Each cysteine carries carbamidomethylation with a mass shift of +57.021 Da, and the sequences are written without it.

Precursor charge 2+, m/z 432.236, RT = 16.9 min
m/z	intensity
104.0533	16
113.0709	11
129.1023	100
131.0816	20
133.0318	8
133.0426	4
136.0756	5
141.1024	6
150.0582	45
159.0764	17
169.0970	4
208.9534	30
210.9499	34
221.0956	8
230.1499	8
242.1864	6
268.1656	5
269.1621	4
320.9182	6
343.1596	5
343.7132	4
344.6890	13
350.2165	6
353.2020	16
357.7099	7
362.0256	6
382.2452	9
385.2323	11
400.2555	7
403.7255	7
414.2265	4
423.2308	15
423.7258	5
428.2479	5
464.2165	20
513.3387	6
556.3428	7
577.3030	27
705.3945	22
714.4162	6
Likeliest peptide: GTKIKDAM (prob. 99%)
Formula: C36H66N10O12S; Monoisotopic mass: 862.4582 Da; Cleavages seen: 6 of 7; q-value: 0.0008; Observed mass: 862.457 Da
Peak labels:
104.0533,imm. M
131.0816,a(2)
150.0582,y(1)
159.0764,b(2)
221.0956,y(2)
230.1499,internal TK
242.1864,internal KI
269.1621,b(3)-H2O
344.6890,y(6)-NH3++
353.2020,y(6)++
357.7099,b(7)++
382.2452,b(4)-H2O
400.2555,b(4)
403.7255,y(7)++
423.2308,p-H2O++
423.7258,p-NH3++
428.2479,internal IKDA
464.2165,y(4)
577.3030,y(5)
705.3945,y(6)
714.4162,b(7)

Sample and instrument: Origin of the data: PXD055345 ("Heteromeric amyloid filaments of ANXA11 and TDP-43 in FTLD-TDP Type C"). Species of origin: Homo sapiens. Recorded for this sample: material: prefrontal cortex, sarkosyl-insoluble filament extract; clinical group: FTLD-TDP type C; extract: sarkosyl-insoluble, chymotrypsin digest; fraction: 5. The digestion used chymotrypsin. Tandem mass spectra were obtained on Q Exactive Plus by means of HCD fragmentation.